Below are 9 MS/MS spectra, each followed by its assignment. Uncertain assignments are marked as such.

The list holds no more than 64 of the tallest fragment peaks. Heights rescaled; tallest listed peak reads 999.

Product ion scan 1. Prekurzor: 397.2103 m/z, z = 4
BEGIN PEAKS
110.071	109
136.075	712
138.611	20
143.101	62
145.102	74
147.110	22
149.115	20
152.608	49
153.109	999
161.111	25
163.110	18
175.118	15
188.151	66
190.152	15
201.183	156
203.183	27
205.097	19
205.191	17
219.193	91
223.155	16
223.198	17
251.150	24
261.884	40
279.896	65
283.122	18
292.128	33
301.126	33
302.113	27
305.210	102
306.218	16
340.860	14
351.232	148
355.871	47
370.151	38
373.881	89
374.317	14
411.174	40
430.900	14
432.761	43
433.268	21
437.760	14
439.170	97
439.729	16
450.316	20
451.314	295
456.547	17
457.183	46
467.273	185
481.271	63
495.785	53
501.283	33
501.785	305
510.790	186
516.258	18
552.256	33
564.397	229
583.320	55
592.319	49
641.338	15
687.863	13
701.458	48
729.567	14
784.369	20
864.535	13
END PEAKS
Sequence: (+304.21)-YSS(+79.97)YHIK(+304.21)
Certainty: 95%
Modifications: an iTRAQ 8-plex tag on the N-terminus, phosphorylation on S3 and an iTRAQ 8-plex tag on K7; Bonds covered: 5 of 6; Species: Phaeodactylum tricornutum
Explained peaks:
451.314,y(1)+ +K(+304.21)
564.397,y(2)+ +I
701.458,y(3)+ +H
351.232,y(3)++
432.761,y(4)++ +Y
516.258,y(5)++ +S(+79.97)
467.273,y(5)-H3PO4++
510.790,y(6)-H3PO4++
110.071,imm. H
136.075,imm. Y
305.210,intact tag

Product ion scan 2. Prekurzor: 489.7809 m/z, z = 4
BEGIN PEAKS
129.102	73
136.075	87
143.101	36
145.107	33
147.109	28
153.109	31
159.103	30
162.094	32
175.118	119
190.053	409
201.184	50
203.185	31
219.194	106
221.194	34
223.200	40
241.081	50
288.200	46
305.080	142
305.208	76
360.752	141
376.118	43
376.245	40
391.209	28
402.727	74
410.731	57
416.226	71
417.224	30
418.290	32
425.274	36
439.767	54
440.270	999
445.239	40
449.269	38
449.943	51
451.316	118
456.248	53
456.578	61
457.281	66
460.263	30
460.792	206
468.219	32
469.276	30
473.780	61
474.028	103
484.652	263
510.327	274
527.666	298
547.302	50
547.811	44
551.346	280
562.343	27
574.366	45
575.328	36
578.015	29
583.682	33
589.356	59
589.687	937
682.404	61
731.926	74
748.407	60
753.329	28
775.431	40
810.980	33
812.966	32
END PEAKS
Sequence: (+42.01)-M(+15.99)DAEK(+304.21)VAELRK(+304.21)
Certainty: 99%
Modifications: acetylation on the N-terminus, oxidation on M1, an iTRAQ 8-plex tag on K5 and an iTRAQ 8-plex tag on K11; Bonds covered: 9 of 10; Species: Phaeodactylum tricornutum
Explained peaks:
451.316,y(1)+ +K(+304.21)
360.752,y(3)++ +LR
425.274,y(4)++ +E
460.792,y(5)++ +A
510.327,y(6)++ +V
484.652,y(7)+++ +K(+304.21)
527.666,y(8)+++ +E
551.346,y(9)+++ +A
589.687,y(10)+++ +D
190.053,b(1)+ +(+42.01)-M(+15.99)
305.080,b(2)+ +D
376.118,b(3)+ +A
241.081,b(2)-CH4SO+
473.780,p-CH4SO++++
562.343,int. EK(+304.21)
748.407,int. DAEK(+304.21)
474.028,p-CH4SO++++ M+1

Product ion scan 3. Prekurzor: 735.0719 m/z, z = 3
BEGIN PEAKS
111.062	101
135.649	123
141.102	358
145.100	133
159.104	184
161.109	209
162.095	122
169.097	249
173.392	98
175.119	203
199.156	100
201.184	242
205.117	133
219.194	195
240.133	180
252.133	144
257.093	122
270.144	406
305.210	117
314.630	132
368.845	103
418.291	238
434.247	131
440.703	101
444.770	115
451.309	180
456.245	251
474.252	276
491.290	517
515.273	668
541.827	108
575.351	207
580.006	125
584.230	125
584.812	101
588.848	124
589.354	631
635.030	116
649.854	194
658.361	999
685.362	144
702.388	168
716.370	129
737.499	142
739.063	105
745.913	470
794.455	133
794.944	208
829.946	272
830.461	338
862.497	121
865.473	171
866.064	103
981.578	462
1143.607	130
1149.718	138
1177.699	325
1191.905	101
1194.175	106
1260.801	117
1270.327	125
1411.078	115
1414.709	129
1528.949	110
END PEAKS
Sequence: (+304.21)-K(+304.21)EDPVPSEPAAPATSV
Certainty: 90%
Modifications: an iTRAQ 8-plex tag on the N-terminus and an iTRAQ 8-plex tag on K1; Bonds covered: 8 of 15; Species: Phaeodactylum tricornutum
Explained peaks:
205.117,y(2)+ +SV
474.252,y(5)+ +PAT
737.499,b(1)+ +(+304.21)-K(+304.21)
981.578,b(3)+ +ED
491.290,b(3)++
1177.699,b(5)+ +PV
589.354,b(5)++
745.913,b(8)++ +PSE
794.455,b(9)++ +P
829.946,b(10)++ +A
865.473,b(11)++ +A
456.245,y(5)-H2O+
240.133,int. PAA
252.133,int. PAT-H2O
270.144,int. PAT
305.210,intact tag

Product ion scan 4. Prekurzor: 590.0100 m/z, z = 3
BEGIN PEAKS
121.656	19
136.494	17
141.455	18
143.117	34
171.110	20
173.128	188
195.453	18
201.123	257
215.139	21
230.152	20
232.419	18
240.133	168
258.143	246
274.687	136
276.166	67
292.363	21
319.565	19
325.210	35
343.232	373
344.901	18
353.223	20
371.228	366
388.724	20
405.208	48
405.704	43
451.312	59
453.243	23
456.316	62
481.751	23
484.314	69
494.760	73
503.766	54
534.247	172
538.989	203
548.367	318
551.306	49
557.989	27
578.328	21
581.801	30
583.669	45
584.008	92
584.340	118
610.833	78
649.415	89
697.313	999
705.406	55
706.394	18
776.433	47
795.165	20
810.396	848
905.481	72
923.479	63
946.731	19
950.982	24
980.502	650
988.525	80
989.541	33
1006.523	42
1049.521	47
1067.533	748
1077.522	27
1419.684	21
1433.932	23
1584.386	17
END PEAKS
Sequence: (+304.21)-SALEAETLTPK(+304.21)
Certainty: 90%
Modifications: an iTRAQ 8-plex tag on the N-terminus and an iTRAQ 8-plex tag on K11; Bonds covered: 7 of 10; Species: Phaeodactylum tricornutum
Explained peaks:
451.312,y(1)+ +K(+304.21)
548.367,y(2)+ +P
274.687,y(2)++
649.415,y(3)+ +T
325.210,y(3)++
705.406,b(4)+
776.433,b(5)+ +A
905.481,b(6)+ +E
1006.523,b(7)+ +T
988.525,b(7)-H2O+
584.008,p-H2O+++
584.340,p-NH3+++

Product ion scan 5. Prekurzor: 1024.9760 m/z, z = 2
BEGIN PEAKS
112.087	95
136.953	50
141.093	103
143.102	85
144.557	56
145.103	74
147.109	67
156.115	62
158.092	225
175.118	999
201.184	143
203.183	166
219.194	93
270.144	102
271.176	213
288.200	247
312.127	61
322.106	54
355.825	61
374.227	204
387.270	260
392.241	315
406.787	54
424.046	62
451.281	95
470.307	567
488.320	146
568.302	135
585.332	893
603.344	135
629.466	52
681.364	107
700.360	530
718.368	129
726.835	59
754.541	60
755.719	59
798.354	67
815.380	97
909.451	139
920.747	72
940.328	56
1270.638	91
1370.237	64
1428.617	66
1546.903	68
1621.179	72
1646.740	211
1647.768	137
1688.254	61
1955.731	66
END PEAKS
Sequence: (+304.21)-SSTTNNNLDDDT(+79.97)VLR
Certainty: 95%
Modifications: an iTRAQ 8-plex tag on the N-terminus and phosphorylation on T12; Bonds covered: 6 of 14; Species: Phaeodactylum tricornutum
Explained peaks:
175.118,y(1)+ +R
288.200,y(2)+ +L
387.270,y(3)+ +V
392.241,b(1)+ +(+304.21)-S
681.364,b(4)+ +STT
909.451,b(6)+ +NN
158.092,y(1)-NH3+
271.176,y(2)-NH3+
470.307,y(4)-H3PO4+
585.332,y(5)-H3PO4+
700.360,y(6)-H3PO4+
815.380,y(7)-H3PO4+
451.281,a(2)+
112.087,imm. R-NH3

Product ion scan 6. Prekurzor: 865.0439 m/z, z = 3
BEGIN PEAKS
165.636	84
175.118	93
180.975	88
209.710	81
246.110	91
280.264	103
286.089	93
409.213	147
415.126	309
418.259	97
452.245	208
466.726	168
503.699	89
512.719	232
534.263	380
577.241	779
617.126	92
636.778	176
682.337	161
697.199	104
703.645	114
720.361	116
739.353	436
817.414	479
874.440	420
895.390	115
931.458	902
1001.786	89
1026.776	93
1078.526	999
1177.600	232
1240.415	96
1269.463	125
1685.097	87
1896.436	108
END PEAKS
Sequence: (+304.21)-M(+15.99)TEGSS(+79.97)M(+15.99)EFVFGGPSVTSGNR
Certainty: 60%
Could also be: (+304.21)-M(+15.99)TEGS(+79.97)SM(+15.99)EFVFGGPSVTSGNR (prob. 35%)
These differ only in where the modification sits.
Species: Phaeodactylum tricornutum
Explained peaks (best match):
175.118,y(1)+ +R
534.263,y(5)+
720.361,y(7)+ +SV
817.414,y(8)+ +P
409.213,y(8)++
874.440,y(9)+ +G
931.458,y(10)+ +G
1078.526,y(11)+ +F
1177.600,y(12)+ +V
452.245,b(1)+ +(+304.21)-M(+15.99)
682.337,b(3)+ +TE
739.353,b(4)+ +G
1269.463,b(8)+
246.110,int. TSG

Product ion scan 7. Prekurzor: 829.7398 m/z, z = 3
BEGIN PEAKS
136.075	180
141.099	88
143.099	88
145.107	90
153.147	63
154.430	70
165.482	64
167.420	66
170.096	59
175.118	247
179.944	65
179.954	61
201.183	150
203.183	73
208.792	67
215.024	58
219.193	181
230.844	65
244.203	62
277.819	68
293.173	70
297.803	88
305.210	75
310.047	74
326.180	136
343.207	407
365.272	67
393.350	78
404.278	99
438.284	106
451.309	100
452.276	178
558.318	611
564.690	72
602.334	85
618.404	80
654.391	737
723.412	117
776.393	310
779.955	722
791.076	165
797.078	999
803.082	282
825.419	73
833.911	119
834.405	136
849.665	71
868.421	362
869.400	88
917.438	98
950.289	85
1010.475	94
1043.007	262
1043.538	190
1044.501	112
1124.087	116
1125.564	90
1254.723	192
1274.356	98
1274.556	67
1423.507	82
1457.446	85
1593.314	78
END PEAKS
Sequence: (+304.21)-SLLREPDTYGDDS(+79.97)PLTPAR
Certainty: 99%
Modifications: an iTRAQ 8-plex tag on the N-terminus and phosphorylation on S13; Bonds covered: 8 of 18; Species: Phaeodactylum tricornutum
Explained peaks:
175.118,y(1)+ +R
343.207,y(3)+ +PA
654.391,y(6)+ +PLT
618.404,b(3)+ +(+304.21)-SLL
452.276,b(5)++ +RE
558.318,b(7)++ +PD
776.393,b(11)++
833.911,b(12)++ +D
326.180,y(3)-NH3+
723.412,y(7)-H3PO4+
1010.475,y(10)-H3PO4+
868.421,b(13)-H3PO4++
797.078,p-H3PO4+++
136.075,imm. Y
305.210,intact tag
834.405,b(12)++ M+1

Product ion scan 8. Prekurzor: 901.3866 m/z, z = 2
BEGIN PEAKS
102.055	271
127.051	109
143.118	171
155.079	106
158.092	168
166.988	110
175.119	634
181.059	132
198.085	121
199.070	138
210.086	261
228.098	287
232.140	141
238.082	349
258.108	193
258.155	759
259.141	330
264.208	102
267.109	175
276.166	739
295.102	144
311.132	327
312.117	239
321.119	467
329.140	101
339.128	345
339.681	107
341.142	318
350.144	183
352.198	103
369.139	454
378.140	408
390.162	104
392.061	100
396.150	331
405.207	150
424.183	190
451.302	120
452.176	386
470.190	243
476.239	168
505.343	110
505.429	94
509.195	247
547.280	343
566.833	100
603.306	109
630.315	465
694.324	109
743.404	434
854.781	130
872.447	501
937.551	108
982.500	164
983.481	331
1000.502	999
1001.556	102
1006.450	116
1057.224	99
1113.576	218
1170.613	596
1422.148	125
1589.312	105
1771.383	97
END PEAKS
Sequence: (+42.01)-AES(+79.97)GTGIQELM(+15.99)AAETR
Certainty: 85%
Could also be: (+42.01)-AESGT(+79.97)GIQELM(+15.99)AAETR (prob. 10%)
These differ only in where the modification sits.
Modifications: acetylation on the N-terminus, phosphorylation on S3 and oxidation on M11; Bonds covered: 6 of 15; Species: Phaeodactylum tricornutum
Explained peaks (best match):
175.119,y(1)+ +R
276.166,y(2)+ +T
405.207,y(3)+ +E
476.239,y(4)+ +A
547.280,y(5)+ +A
694.324,y(6)+ +M(+15.99)
158.092,y(1)-NH3+
258.155,y(2)-H2O+
259.141,y(2)-NH3+
630.315,y(6)-CH4SO+
743.404,y(7)-CH4SO+
872.447,y(8)-CH4SO+
1000.502,y(9)-CH4SO+
1170.613,y(11)-CH4SO+
312.117,b(3)-H3PO4+
369.139,b(4)-H3PO4+
470.190,b(5)-H3PO4+
102.055,imm. E

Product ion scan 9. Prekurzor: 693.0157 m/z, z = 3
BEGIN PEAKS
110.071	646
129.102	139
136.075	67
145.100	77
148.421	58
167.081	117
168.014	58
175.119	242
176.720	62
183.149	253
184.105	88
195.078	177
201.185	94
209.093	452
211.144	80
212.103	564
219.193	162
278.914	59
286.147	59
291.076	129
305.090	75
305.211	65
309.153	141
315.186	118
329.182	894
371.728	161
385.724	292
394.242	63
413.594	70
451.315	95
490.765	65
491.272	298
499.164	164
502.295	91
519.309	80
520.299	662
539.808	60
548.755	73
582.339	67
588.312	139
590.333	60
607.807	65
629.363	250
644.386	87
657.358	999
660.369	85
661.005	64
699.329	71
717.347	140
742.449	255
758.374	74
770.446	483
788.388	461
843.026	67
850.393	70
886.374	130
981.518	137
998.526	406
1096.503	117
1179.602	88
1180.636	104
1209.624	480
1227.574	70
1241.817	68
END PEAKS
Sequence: (+304.21)-SQHIPNPIAESS(+79.97)SVAR
Certainty: 35%
Could also be: (+304.21)-SQHIPNPIAESSS(+79.97)VAR (prob. 35%); (+304.21)-SQHIPNPIAES(+79.97)SSVAR (prob. 30%)
These differ only in where the modification sits.
Species: Phaeodactylum tricornutum
Explained peaks (best match):
175.119,y(1)+ +R
886.374,y(8)+
1096.503,y(10)+ +PI
548.755,y(10)++
520.299,b(2)+ +(+304.21)-SQ
657.358,b(3)+ +H
329.182,b(3)++
770.446,b(4)+ +I
385.724,b(4)++
491.272,b(6)++ +PN
539.808,b(7)++ +P
588.312,y(6)-H3PO4+
717.347,y(7)-H3PO4+
788.388,y(8)-H3PO4+
998.526,y(10)-H3PO4+
1209.624,y(12)-H3PO4+
502.295,b(2)-H2O+
629.363,a(3)+
742.449,a(4)+
660.369,p-H3PO4+++
183.149,int. IP-CO
211.144,int. IP
212.103,int. PN
309.153,int. PNP
110.071,imm. H
305.211,intact tag

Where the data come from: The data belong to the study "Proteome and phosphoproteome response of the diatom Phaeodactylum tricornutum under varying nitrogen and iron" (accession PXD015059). The sample was prepared from Phaeodactylum tricornutum. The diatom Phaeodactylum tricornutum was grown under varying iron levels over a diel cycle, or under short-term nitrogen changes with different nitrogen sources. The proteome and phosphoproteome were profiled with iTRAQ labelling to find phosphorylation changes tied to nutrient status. Proteins were digested with trypsin. Source instrument: LTQ Orbitrap Velos.